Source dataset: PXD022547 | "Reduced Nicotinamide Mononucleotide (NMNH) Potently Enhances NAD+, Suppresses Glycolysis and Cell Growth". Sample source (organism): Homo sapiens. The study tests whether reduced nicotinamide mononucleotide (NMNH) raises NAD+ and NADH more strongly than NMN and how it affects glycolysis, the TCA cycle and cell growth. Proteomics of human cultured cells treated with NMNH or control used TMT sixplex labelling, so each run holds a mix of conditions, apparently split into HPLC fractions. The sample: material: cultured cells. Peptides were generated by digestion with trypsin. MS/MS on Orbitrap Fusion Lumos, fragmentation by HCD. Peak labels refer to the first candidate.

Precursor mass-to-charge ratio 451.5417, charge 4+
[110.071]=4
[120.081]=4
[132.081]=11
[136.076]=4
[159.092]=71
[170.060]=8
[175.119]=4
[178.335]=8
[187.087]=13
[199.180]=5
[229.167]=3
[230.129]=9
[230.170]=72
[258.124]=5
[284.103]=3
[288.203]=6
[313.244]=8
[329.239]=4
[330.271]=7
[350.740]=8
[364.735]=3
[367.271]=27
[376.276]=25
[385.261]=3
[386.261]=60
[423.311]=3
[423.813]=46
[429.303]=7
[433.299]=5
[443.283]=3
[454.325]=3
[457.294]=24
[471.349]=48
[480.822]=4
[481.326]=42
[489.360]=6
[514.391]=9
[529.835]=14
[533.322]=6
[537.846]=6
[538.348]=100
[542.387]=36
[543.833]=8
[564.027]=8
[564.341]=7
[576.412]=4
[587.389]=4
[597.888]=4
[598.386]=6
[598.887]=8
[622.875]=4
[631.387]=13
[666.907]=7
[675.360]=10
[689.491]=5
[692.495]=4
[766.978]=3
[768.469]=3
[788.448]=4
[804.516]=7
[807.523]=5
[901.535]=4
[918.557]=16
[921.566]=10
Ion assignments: y1 = 376.276 | y2^2+ = 367.271 | y3^2+ = 423.813 | y4^2+ = 481.326 | y5^2+ = 538.348 | y6^2+ = 631.387 | y7^2+ = 666.907 | y8^3+ = 564.027 | b2 = 471.349 | b3 = 542.387 | b4^2+ = 364.735 | y5-NH3^2+ = 529.835 | y6-NH3^2+ = 622.875 | b2-NH3 = 454.325 | a3 = 514.391 | internal AW-CO = 230.129 | internal AW = 258.124 | internal K(+229.16)A = 429.303 | immonium W = 159.092 | intact tag = 230.170
Sequence: LK(+229.16)AWNDIK(+229.16)K(+229.16), probability 99%
Molecular formula: C76[13C]12H146N17[15N]3O19
Bond coverage: 8 of 8
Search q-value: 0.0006
Protein: Large ribosomal subunit protein uL4 (RPL4, P36578)
Measured neutral mass: 1802.138 Da